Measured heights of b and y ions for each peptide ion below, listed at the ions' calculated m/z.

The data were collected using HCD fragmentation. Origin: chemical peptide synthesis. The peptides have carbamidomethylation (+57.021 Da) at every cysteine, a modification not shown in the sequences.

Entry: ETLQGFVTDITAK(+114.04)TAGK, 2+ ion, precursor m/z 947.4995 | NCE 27
[147.113,0.06] <y1+>
[204.134,0.09] <y2+>
[231.098,0.08] <b2+>
[275.171,0.09] <y3+>
[344.182,0.06] <b3+>
[376.219,0.17] <y4+>
[472.240,0.11] <b4+>
[529.262,0.13] <b5+>
[618.357,0.12] <y5+>
[676.330,0.12] <b6+>
[689.394,0.14] <y6+>
[711.883,0.06] <y13++>
[775.398,0.10] <b7+>
[775.912,0.15] <y14++>
[790.442,0.26] <y7+>
[832.454,0.21] <y15++>
[903.526,0.16] <y8+>
[1018.553,0.31] <y9+>
[1119.600,1.00] <y10+>
[1218.669,0.67] <y11+>
[1365.737,0.22] <y12+>
[1422.759,0.69] <y13+>
[1550.817,0.07] <y14+>

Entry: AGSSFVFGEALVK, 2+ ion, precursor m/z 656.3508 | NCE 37
[129.066,0.24] <b2+>
[147.113,0.24] <y1+>
[216.098,0.14] <b3+>
[246.181,0.30] <y2+>
[303.130,0.05] <b4+>
[359.265,0.22] <y3+>
[430.302,0.30] <y4+>
[450.198,0.07] <b5+>
[549.267,0.02] <b6+>
[559.345,0.08] <y5+>
[616.366,0.52] <y6+>
[763.435,1.00] <y7+>
[862.503,0.55] <y8+>
[1009.572,0.15] <y9+>
[1096.604,0.06] <y10+>
[1183.636,0.02] <y11+>

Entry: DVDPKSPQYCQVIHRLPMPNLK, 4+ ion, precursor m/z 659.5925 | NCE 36
[147.113,0.32] <y1+>
[215.103,1.00] <b2+>
[260.197,0.23] <y2+>
[330.130,0.32] <b3+>
[374.240,0.05] <y3+>
[471.293,0.68] <y4+>
[484.789,0.05] <y8++>
[535.962,0.05] <y13+++>
[553.319,0.23] <y9++>
[590.316,0.05] <y14+++>
[602.333,0.05] <y5+>
[609.861,0.36] <y10++>
[642.309,0.18] <b6+>
[659.395,0.36] <y11++>
[665.354,0.18] <y16+++>
[694.364,0.09] <y17+++>
[699.386,0.23] <y6+>
[723.424,0.27] <y12++>
[737.063,0.05] <y18+++>
[769.414,0.41] <y19+++>
[803.439,0.32] <y13++>
[812.470,0.05] <y7+>
[867.421,0.18] <b8+>
[884.971,0.27] <y14++>
[968.571,0.09] <y8+>
[997.527,0.32] <y16++>
[1041.043,0.32] <y17++>
[1105.630,0.14] <y9+>
[1218.714,0.05] <y10+>